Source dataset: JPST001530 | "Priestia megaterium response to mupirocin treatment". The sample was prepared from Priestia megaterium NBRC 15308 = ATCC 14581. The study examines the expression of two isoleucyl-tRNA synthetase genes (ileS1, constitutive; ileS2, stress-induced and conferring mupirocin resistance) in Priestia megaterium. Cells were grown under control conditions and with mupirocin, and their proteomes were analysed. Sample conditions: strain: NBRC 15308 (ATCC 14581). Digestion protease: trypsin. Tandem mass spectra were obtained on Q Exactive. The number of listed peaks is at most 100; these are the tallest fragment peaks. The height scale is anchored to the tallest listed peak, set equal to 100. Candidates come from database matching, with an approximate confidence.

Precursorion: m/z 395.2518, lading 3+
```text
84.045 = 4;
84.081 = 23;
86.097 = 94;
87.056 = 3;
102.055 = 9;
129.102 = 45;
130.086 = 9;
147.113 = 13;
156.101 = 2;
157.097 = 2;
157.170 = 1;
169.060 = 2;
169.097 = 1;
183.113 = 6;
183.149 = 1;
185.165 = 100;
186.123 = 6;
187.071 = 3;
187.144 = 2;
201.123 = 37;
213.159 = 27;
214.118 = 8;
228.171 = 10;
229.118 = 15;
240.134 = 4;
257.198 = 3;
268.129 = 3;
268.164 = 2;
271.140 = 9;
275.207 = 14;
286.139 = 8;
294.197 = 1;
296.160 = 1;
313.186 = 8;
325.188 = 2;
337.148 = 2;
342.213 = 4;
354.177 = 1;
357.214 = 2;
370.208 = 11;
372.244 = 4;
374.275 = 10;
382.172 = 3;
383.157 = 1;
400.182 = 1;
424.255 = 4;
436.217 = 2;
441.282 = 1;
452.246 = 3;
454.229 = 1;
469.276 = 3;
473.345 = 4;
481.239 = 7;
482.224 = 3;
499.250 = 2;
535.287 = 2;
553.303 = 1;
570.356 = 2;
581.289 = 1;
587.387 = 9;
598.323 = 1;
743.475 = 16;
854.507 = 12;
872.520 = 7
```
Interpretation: VLVEGVNVVKK [99%]
Mods: none | Molecular formula: C54H98N14O15 | Matched intensity: 89% | Cleavages seen: 8 of 10 | Protein match: Large ribosomal subunit protein uL24 (rplX, A0A0B6AC65) | Organism: Priestia megaterium | Measured neutral mass: 1182.734 Da
Labelled peaks: 147.113 y1+; 275.207 y2+; 374.275 y3+; 473.345 y4+; 587.387 y5+; 294.197 y5++; 743.475 y7+; 372.244 y7++; 872.520 y8+; 213.159 b2+; 129.102 y1-H2O+; 130.086 y1-NH3+; 257.198 y2-H2O+; 570.356 y5-NH3+; 854.507 y8-H2O+; 185.165 a2+; 157.097 internal GV; 169.060 internal EG-H2O; 186.123 internal VN-CO; 187.071 internal EG; 201.123 internal VE-CO; 214.118 internal VN; 228.171 internal VK; 229.118 internal VE; 268.129 internal VEG-H2O; 271.140 internal GVN; 286.139 internal VEG; 313.186 internal VNV; 370.208 internal GVNV; 400.182 internal EGVN; 441.282 internal NVVK; 84.045 imm E-H2O; 84.081 imm K-NH3; 86.097 imm L/I; 87.056 imm N; 102.055 imm E